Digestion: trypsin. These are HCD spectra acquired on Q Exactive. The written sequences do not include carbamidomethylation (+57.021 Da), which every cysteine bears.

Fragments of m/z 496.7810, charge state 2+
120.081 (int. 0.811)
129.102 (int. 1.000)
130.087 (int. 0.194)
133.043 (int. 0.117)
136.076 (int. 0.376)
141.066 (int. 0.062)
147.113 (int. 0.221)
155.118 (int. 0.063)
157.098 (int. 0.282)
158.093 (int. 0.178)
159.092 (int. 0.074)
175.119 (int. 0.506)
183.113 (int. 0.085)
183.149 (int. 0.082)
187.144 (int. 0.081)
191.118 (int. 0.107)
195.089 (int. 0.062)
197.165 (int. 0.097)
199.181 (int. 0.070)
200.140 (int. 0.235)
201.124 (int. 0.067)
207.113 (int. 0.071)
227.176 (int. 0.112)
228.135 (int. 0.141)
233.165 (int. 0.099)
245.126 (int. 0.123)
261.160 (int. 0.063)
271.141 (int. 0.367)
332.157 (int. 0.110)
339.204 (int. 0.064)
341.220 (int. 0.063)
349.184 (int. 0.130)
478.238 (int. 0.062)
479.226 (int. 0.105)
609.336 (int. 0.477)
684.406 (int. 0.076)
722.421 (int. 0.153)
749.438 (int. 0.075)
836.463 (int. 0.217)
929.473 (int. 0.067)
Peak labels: immonium F 120.081; a2+ 129.102; b2+ 157.098; y1-NH3+ 158.093; y1+ 175.119; int. LL-CO 199.181; int. NL-CO 200.140; int. LL 227.176; int. NL 228.135; int. LF-CO 233.165; y2-NH3+ 245.126; int. LF 261.160; b3+ 271.141; y3-NH3+ 332.157; int. NLL 341.220; y3+ 349.184; y4-H2O+ 478.238; y4-NH3+ 479.226; y5+ 609.336; y6+ 722.421; y7+ 836.463
Peptide: GVNLLFSSR (prob. 99%)
Modifications: none | Elemental formula: C44H73N13O13 | Precursor mass error: +2.4 ppm | Explained intensity: 72% | Backbone bonds with an ion: 5 of 8 | Measured neutral mass: 991.547 Da | Specificity: one end was not made by the enzyme | Residues the ladder does not order: G1-V2, L5-F6